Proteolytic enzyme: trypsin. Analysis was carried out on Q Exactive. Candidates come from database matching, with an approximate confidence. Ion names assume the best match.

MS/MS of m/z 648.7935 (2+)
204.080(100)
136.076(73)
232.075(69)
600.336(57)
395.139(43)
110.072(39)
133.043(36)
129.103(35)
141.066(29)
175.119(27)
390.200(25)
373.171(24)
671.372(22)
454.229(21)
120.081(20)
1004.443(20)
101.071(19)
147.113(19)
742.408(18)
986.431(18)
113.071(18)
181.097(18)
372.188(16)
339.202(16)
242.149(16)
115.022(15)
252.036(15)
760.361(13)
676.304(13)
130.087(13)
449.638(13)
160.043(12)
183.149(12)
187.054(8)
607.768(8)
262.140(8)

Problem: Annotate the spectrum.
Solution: 147.113 [y1 +K]; 262.140 [y2 +D]; 390.200 [y3 +Q]; 600.336 [y5 +PI]; 671.372 [y6 +A]; 742.408 [y7 +A]; 232.075 [b2 +C(cam)A]; 395.139 [b3 +Y]; 129.103 [y1-H2O]; 130.087 [y1-NH3]; 372.188 [y3-H2O]; 373.171 [y3-NH3]; 133.043 [a1]; 204.080 [a2]; 242.149 [internal IQ]; 339.202 [internal PIQ]; 454.229 [internal PIQD]; 101.071 [Imm-Q]; 136.076 [Imm-Y]

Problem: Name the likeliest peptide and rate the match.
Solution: C(cam)AYC(cam)AAPIQDK (prob. 99%)

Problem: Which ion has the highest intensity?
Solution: m/z 204.080 is assigned as a2, that is, the first 2 residues (CA), charge 1+, minus CO.